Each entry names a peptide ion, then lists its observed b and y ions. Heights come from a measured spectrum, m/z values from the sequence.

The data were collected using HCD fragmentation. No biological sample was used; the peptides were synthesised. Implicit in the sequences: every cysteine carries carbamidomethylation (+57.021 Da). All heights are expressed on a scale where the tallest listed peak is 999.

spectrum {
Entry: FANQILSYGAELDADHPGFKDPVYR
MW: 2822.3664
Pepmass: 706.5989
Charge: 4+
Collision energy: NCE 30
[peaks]
175.119 -- 110 y1,
219.113 -- 170 b2,
267.655 -- 20 y4++,
333.156 -- 90 b3,
461.214 -- 210 b4,
534.303 -- 939 y4,
539.788 -- 180 y9++,
543.939 -- 80 y14+++,
574.298 -- 230 b5,
608.317 -- 280 y10++,
629.639 -- 80 y17+++,
649.330 -- 70 y5,
665.831 -- 90 y11++,
683.994 -- 80 y18+++,
687.382 -- 90 b6,
701.349 -- 470 y12++,
713.004 -- 60 y19+++,
758.863 -- 999 y13++,
774.414 -- 130 b7,
777.425 -- 30 y6,
815.405 -- 859 y14++,
879.926 -- 549 y15++,
915.444 -- 280 y16++,
937.478 -- 30 b8,
943.955 -- 739 y17++,
981.515 -- 100 y8,
994.499 -- 70 b9,
1025.487 -- 250 y18++,
1069.003 -- 290 y19++,
1078.568 -- 340 y9,
1125.545 -- 140 y20++,
1215.627 -- 60 y10
}

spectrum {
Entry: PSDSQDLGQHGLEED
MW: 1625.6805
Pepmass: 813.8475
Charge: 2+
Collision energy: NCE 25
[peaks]
134.045 -- 111 y1,
185.092 -- 111 b2,
300.119 -- 185 b3,
515.210 -- 148 b5,
618.286 -- 148 b12++,
630.237 -- 333 b6,
682.807 -- 555 b13++,
699.294 -- 259 y6,
743.321 -- 148 b7,
747.329 -- 999 b14++,
884.374 -- 370 y8,
997.458 -- 370 y9,
1065.460 -- 148 b10,
1112.485 -- 185 y10,
1327.576 -- 148 y12,
1364.608 -- 185 b13,
1442.603 -- 148 y13
}

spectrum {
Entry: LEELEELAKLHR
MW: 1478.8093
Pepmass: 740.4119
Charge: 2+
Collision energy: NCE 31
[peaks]
175.119 -- 629 y1,
243.134 -- 939 b2,
312.178 -- 380 y2,
372.177 -- 999 b3,
425.262 -- 470 y3,
433.764 -- 60 y7++,
485.261 -- 160 b4,
498.285 -- 140 y8++,
553.357 -- 470 y4,
554.827 -- 430 y9++,
614.303 -- 140 b5,
619.349 -- 639 y10++,
624.394 -- 769 y5,
683.870 -- 360 y11++,
737.478 -- 659 y6,
743.346 -- 170 b6,
856.430 -- 100 b7,
866.521 -- 839 y7,
995.563 -- 909 y8,
1055.562 -- 60 b9,
1108.647 -- 360 y9,
1168.646 -- 60 b10,
1237.690 -- 460 y10,
1305.705 -- 90 b11,
1366.733 -- 50 y11
}

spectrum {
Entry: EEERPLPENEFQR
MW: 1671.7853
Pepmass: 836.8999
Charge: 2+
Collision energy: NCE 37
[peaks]
175.119 -- 420 y1,
259.092 -- 180 b2,
450.246 -- 250 y3,
460.217 -- 150 y7++,
544.236 -- 280 b4,
643.336 -- 280 y10++,
693.331 -- 250 y5,
707.857 -- 529 y11++,
754.373 -- 230 b6,
772.379 -- 190 y12++,
919.427 -- 679 y7,
980.468 -- 160 b8,
1032.511 -- 70 y8,
1094.511 -- 120 b9,
1129.564 -- 999 y9,
1223.554 -- 230 b10,
1370.622 -- 80 b11,
1498.681 -- 70 b12
}

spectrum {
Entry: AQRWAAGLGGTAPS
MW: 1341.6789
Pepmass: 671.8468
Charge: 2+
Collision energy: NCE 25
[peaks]
200.103 -- 10 b2,
203.103 -- 999 y2,
274.140 -- 110 y3,
356.204 -- 20 b3,
427.735 -- 30 b8++,
456.246 -- 10 b9++,
484.757 -- 30 b10++,
489.230 -- 30 y6,
535.281 -- 100 b11++,
542.283 -- 20 b4,
570.799 -- 80 b12++,
613.320 -- 50 b5,
619.325 -- 20 b13++,
659.336 -- 20 y8,
684.358 -- 60 b6,
730.373 -- 20 y9,
741.379 -- 20 b7,
854.463 -- 110 b8,
911.485 -- 30 b9,
968.506 -- 20 b10,
1069.554 -- 100 b11,
1140.591 -- 629 b12,
1143.591 -- 10 y12
}

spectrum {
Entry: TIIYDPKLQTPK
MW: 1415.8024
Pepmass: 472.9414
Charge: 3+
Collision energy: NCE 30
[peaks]
147.113 -- 480 y1,
215.139 -- 300 b2,
244.166 -- 270 y2,
345.213 -- 60 y3,
357.729 -- 20 y6++,
406.255 -- 999 y7++,
416.234 -- 30 b7++,
463.769 -- 140 y8++,
472.776 -- 529 b8++,
473.272 -- 879 y4,
545.301 -- 180 y9++,
586.356 -- 160 y5,
601.843 -- 509 y10++,
658.385 -- 30 y11++,
714.451 -- 80 y6,
811.504 -- 260 y7,
926.531 -- 100 y8,
1089.594 -- 60 y9
}

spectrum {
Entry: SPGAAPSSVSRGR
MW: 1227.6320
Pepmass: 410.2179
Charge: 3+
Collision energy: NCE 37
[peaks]
175.119 -- 40 y1,
185.092 -- 150 b2,
232.140 -- 40 y2,
242.114 -- 90 b3,
313.151 -- 20 b4,
331.191 -- 30 y6++,
374.707 -- 60 y7++,
423.233 -- 799 y8++,
458.752 -- 320 y9++,
475.274 -- 30 y4,
494.270 -- 200 y10++,
522.781 -- 999 y11++,
527.767 -- 30 b12++,
571.307 -- 40 y12++,
574.342 -- 10 y5,
661.374 -- 40 y6,
748.406 -- 80 y7,
845.459 -- 100 y8
}

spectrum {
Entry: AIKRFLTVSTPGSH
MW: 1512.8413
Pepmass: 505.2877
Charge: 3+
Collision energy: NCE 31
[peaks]
156.077 -- 450 y1,
185.128 -- 100 b2,
199.095 -- 130 y4++,
243.109 -- 100 y2,
249.619 -- 30 y5++,
300.130 -- 80 y3,
365.242 -- 50 b6++,
397.183 -- 999 y4,
415.766 -- 90 b7++,
465.300 -- 90 b8++,
469.325 -- 10 b4,
498.231 -- 160 y5,
508.816 -- 40 b9++,
559.340 -- 30 b10++,
585.263 -- 340 y6,
601.320 -- 40 y11++,
616.393 -- 30 b5,
636.377 -- 10 b12++,
665.367 -- 320 y12++,
679.893 -- 20 b13++,
684.331 -- 100 y7,
721.909 -- 20 y13++,
729.477 -- 80 b6,
785.379 -- 50 y8,
830.525 -- 60 b7,
929.593 -- 60 b8,
1016.625 -- 20 b9,
1117.673 -- 30 b10
}

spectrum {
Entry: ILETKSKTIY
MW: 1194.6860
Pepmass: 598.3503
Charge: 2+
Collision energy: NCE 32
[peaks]
182.081 -- 679 y1,
227.175 -- 999 b2,
295.165 -- 190 y2,
356.218 -- 150 b3,
370.221 -- 20 y6++,
396.213 -- 20 y3,
420.745 -- 110 y7++,
451.271 -- 200 b8++,
457.266 -- 60 b4,
485.266 -- 150 y8++,
507.813 -- 120 b9++,
524.308 -- 100 y4,
541.808 -- 559 y9++,
585.361 -- 40 b5,
611.340 -- 210 y5,
672.393 -- 50 b6,
739.435 -- 170 y6,
800.488 -- 70 b7,
840.483 -- 310 y7,
901.535 -- 310 b8,
969.525 -- 450 y8,
1014.619 -- 30 b9,
1082.609 -- 120 y9
}

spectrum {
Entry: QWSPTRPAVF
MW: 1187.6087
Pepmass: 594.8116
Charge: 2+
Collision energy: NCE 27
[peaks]
166.086 -- 490 y1,
265.155 -- 90 y2,
315.145 -- 210 b2,
394.227 -- 270 y7++,
402.177 -- 110 b3,
433.245 -- 110 y4,
437.743 -- 60 y8++,
462.738 -- 10 b8++,
512.272 -- 60 b9++,
589.346 -- 50 y5,
690.393 -- 60 y6,
756.379 -- 30 b6,
787.446 -- 699 y7,
874.478 -- 999 y8,
924.469 -- 30 b8,
1060.557 -- 50 y9
}

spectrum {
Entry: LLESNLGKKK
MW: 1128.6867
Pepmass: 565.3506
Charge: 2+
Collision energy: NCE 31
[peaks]
147.113 -- 170 y1,
227.175 -- 490 b2,
275.208 -- 100 y2,
356.218 -- 80 b3,
387.745 -- 40 y7++,
403.303 -- 20 y3,
452.267 -- 310 y8++,
460.324 -- 120 y4,
492.298 -- 10 b9++,
508.809 -- 480 y9++,
557.293 -- 40 b5,
573.408 -- 70 y5,
670.377 -- 20 b6,
687.451 -- 90 y6,
727.398 -- 10 b7,
774.483 -- 360 y7,
855.493 -- 20 b8,
903.526 -- 999 y8,
983.588 -- 100 b9,
1016.610 -- 130 y9
}